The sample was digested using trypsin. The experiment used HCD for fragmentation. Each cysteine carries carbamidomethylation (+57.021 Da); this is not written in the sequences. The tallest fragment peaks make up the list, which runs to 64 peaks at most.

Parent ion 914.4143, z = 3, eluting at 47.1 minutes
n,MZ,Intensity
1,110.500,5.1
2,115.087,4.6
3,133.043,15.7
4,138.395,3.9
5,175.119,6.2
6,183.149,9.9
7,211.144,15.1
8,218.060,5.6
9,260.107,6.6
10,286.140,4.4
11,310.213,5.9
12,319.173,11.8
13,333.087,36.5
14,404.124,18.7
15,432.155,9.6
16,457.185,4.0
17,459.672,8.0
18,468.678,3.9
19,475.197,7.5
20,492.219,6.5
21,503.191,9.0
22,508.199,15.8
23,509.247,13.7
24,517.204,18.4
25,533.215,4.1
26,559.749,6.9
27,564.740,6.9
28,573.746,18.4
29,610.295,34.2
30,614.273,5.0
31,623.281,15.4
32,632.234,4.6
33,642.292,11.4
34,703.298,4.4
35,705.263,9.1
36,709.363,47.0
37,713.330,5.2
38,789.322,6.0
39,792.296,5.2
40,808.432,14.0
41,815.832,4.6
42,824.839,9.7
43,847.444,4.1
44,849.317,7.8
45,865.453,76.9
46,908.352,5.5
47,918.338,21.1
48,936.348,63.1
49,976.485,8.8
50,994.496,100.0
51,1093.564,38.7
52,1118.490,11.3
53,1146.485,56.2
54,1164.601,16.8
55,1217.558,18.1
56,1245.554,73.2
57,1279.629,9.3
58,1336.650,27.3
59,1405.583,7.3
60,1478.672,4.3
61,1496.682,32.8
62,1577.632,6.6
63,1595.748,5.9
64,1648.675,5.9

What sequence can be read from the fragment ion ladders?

A precursor at m/z 914.4143 with charge 3+ means a neutral mass of 2740.221 Da.

From a start of water plus a proton (19.018), the y ions read from the C-terminal end:
y1 175.119: +156.101 = R
y3 319.173: +144.054 = possibly G + S
y4 509.247: +190.074 = W(+3.99)
y5 610.295: +101.048 = T
y6 709.363: +99.068 = V
y7 808.432: +99.069 = V
y8 865.453: +57.021 = G
y9 994.496: +129.043 = E
y10 1093.564: +99.068 = V
y11 1164.601: +71.037 = A
y12 1279.629: +115.028 = D
y13 1336.650: +57.021 = G
y14 1496.682: +160.032 = C(+57.02)
y15 1595.748: +99.066 = V
Remaining mass between the last y ion and MH+: 1145.48 = a gap (residues unknown)

Reading the b ions from the N-terminus, with a proton (1.007) as the start:
b ion 533.215: +532.208 = a gap (residues unknown)
b ion 705.263: +172.048 = possibly D + G
b ion 792.296: +87.033 = S
b ion 849.317: +57.021 = G
b ion 936.348: +87.031 = S
b ion 1146.485: +210.137 = possibly L/I + P
b ion 1245.554: +99.069 = V
b ion 1405.583: +160.029 = C(+57.02)
b ion 1577.632: +172.049 = possibly D + G
b ion 1648.675: +71.043 = A

These singly charged ions give only part of the sequence: {532.208}{172.048}SGS{210.137}VCGDAVEGVVTW[Trp->Kynurenin]{144.054}R.

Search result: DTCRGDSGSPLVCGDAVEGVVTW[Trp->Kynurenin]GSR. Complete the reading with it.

532.208: DTC[Carbamidomethyl]R, 532.206 by calculation
172.048: GD, 172.048 by calculation
210.137: PL, 210.137 by calculation
144.054: GS, 144.053 by calculation
The whole peptide comes to 2740.218 Da, against 2740.221 measured.

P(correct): 90%
Annotation: 133.04 imm(C(cam)); 175.12 y1+; 183.15 PL-CO internal; 211.14 PL internal; 218.06 CG internal; 260.11 VC internal; 286.14 DAV internal; 310.21 PLV internal; 319.17 y3+; 333.09 CGD internal; 404.12 CGDA internal; 432.16 VCGD internal; 459.67 b9-H2O++; 468.68 b9++; 492.22 y4-NH3+; 508.20 b10-H2O++; 509.25 y4+; 517.20 b10++; 533.22 b4+; 564.74 b11-H2O++; 573.75 b11++; 610.30 y5+; 614.27 b12-H2O++; 623.28 b12++; 642.29 PLVCGD internal; 703.30 b13++; 705.26 b6+; 709.36 y6+; 789.32 b15++; 792.30 b7+; 808.43 y7+; 815.83 b16-H2O++; 824.84 b16++; 847.44 y8-H2O+; 849.32 b8+; 865.45 y8+; 908.35 a9+; 918.34 b9-H2O+; 936.35 b9+; 976.49 y9-H2O+; 994.50 y9+; 1093.56 y10+; 1118.49 a11+; 1146.49 b11+; 1164.60 y11+; 1217.56 a12+; 1245.55 b12+; 1279.63 y12+; 1336.65 y13+; 1405.58 b13+; 1478.67 y14-H2O+; 1496.68 y14+; 1577.63 b15+; 1595.75 y15+; 1648.68 b16+